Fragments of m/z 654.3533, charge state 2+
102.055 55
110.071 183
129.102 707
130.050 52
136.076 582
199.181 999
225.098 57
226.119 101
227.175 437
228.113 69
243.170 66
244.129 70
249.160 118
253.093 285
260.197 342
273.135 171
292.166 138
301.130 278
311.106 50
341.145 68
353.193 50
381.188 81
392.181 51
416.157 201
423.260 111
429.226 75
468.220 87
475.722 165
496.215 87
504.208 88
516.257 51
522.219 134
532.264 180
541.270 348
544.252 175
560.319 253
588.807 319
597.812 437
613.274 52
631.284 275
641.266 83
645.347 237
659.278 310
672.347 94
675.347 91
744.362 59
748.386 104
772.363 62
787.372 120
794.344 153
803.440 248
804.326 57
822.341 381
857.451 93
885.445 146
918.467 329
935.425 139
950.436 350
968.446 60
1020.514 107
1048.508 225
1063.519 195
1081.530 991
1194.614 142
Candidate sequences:
1. ILYDKDHYKL (near certain)
Modifications: none; Molecular formula: C62H94N14O17; Monoisotopic mass: 1306.6921 Da; Explained intensity: 70%; Backbone bonds with an ion: 9 of 9; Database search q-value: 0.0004; Species: Homo sapiens; Measured neutral mass: 1306.692 Da
Matched peaks: imm H = 110.071, imm Y = 136.076, a_2 = 199.181, int. DH-CO = 225.098, b_2 = 227.175, y_2-NH3 = 243.170, int. DK = 244.129, int. DH = 253.093, y_2 = 260.197, int. HY-CO = 273.135, int. YK = 292.166, int. HY = 301.130, int. KDH = 381.188, int. LYD = 392.181, int. DHY = 416.157, y_3 = 423.260, int. HYK = 429.226, int. DKDH = 496.215, int. YDKD = 522.219, y_8-H2O++ = 532.264, y_8++ = 541.270, int. KDHY = 544.252, y_4 = 560.319, b_9++ = 588.807, y_9++ = 597.812, p-H2O++ = 645.347, y_5 = 675.347, b_6 = 748.386, y_6 = 803.440, a_7 = 857.451, b_7 = 885.445, y_7 = 918.467, a_8 = 1020.514, b_8 = 1048.508, y_8-H2O = 1063.519, y_8 = 1081.530, y_9 = 1194.614

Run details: The biological source of the sample is Homo sapiens. The study characterises the HLA class I immunopeptidome of an Ewing sarcoma cell line expressing HLA-A*02:01 to find presented epitopes of the tumour-associated antigen LOXHD1. Cells were analysed before and after interferon gamma exposure, and the eluted peptides were fractionated into pools before LC-MS. Sample details: run type: fraction series; strain: SK-N-MC expressing HLA-A*02:01; material: cells; health: Ewing sarcoma; treatment: interferon gamma; dose: 100 IU/mL; time: 24 h; extract: HLA class I peptides (bb7.2 immunoprecipitation); fraction: 8. Digestion enzyme: none used. Acquired on Orbitrap Fusion with HCD.